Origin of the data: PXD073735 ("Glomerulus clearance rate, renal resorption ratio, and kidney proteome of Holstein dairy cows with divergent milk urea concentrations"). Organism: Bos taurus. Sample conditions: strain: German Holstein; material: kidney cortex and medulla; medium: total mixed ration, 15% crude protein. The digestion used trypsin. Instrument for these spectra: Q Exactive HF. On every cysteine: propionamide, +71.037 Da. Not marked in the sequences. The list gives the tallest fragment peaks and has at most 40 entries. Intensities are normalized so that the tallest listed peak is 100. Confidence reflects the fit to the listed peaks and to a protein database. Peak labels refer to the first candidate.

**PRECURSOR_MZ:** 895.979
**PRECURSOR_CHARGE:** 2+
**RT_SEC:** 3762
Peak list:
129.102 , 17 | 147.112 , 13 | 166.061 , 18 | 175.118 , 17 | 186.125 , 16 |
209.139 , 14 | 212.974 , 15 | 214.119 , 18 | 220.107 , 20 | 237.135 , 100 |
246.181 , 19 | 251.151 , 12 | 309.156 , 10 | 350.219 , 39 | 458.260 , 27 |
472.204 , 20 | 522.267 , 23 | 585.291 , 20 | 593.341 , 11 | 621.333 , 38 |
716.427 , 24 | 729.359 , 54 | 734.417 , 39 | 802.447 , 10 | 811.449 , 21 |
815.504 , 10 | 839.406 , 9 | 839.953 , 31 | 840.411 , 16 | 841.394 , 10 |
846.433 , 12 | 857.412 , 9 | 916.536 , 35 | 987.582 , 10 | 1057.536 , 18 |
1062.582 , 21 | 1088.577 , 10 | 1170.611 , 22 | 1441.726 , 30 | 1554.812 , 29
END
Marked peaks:
m/z 147.112: y1
m/z 246.181: y2
m/z 458.260: y4
m/z 729.359: y6
m/z 857.412: y7
m/z 1057.536: y9
m/z 1170.611: y10
m/z 1441.726: y13
m/z 1554.812: y14
m/z 846.433: y15²⁺
m/z 237.135: b2
m/z 350.219: b3
m/z 522.267: b5
m/z 621.333: b6
m/z 734.417: b7
m/z 1062.582: b10
m/z 129.102: y1-H2O
m/z 839.406: y7-H2O
m/z 916.536: b9-H2O
m/z 209.139: a2
m/z 593.341: a6
m/z 251.151: internal HL
Best candidate: VHLGDVISIQPCPDVK
Match confidence: 99%
Calculated mass: 1789.9397 Da
Explained intensity: 67%
Cleavages seen: 11 of 15
Taxon: Bos taurus
Order not fixed by the main ion series: G4-D5, S8-I9, P11-C12, P13-D14